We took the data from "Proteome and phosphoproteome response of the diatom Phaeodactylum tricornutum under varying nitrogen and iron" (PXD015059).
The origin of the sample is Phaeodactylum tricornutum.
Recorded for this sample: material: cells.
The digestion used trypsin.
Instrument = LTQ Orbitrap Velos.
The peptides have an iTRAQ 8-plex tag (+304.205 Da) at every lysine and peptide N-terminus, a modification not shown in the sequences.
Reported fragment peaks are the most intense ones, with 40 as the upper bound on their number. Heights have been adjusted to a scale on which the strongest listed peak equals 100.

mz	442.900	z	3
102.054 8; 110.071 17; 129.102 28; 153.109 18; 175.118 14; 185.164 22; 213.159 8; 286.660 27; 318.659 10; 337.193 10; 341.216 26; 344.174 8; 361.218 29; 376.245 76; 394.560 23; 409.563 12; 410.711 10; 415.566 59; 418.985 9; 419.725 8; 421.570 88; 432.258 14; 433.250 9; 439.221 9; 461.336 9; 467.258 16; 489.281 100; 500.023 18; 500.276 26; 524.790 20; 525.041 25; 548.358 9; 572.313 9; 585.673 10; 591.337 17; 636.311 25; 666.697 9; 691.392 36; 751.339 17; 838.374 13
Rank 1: ALSDM[Oxidation]GASVR
Confidence in the match: 0.90
Close rivals: none in contention
PTMs: oxidation on M5
Matched intensity: 52%
Observed mass: 1325.678 Da
What each peak is: 175.12 y1, 286.66 y6-CH4SO²⁺, 318.66 y6²⁺, 361.22 y3, 376.25 b1, 421.57 precursor-CH4SO³⁺, 432.26 y4, 461.34 a2, 489.28 y5, 572.31 y6-CH4SO, 636.31 y6, 691.39 b4, 751.34 y7, 838.37 y8